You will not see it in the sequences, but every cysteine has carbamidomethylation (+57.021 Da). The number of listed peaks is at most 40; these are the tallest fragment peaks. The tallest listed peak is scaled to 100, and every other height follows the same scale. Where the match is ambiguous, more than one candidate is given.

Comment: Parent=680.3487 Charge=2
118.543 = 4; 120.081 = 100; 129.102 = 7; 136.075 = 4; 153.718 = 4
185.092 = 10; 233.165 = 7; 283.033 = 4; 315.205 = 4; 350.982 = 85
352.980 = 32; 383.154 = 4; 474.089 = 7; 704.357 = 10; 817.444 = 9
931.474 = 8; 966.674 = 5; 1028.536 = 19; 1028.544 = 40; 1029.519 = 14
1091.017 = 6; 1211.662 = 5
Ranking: {"(+42.01)-AAFPNLNSDAGLK": 0.90}
Modified residues: acetylation on the N-terminus; Chemical formula: C60H94N16O20; Calculated mass: 1358.6830 Da; Matched intensity: 40%; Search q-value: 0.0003; Measured neutral mass: 1358.683 Da
Peak assignments: 704.357 is y7; 817.444 is y8; 1028.536 is y10; 185.092 is b2; 129.102 is y1-H2O; 120.081 is F immonium

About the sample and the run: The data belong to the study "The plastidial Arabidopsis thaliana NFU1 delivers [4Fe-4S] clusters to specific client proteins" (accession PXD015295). Origin (species): Arabidopsis thaliana. The study examines which chloroplast iron-sulfur proteins receive [4Fe-4S] clusters from the Arabidopsis transfer protein NFU1. The sample: material: seedlings; time: 14 days; extract: anti-GFP co-immunoprecipitate. Protein cleavage by trypsin. Instrument | Q Exactive. Peaks come from MaxQuant's processed lists, in which most multiply charged fragments are given as 1+.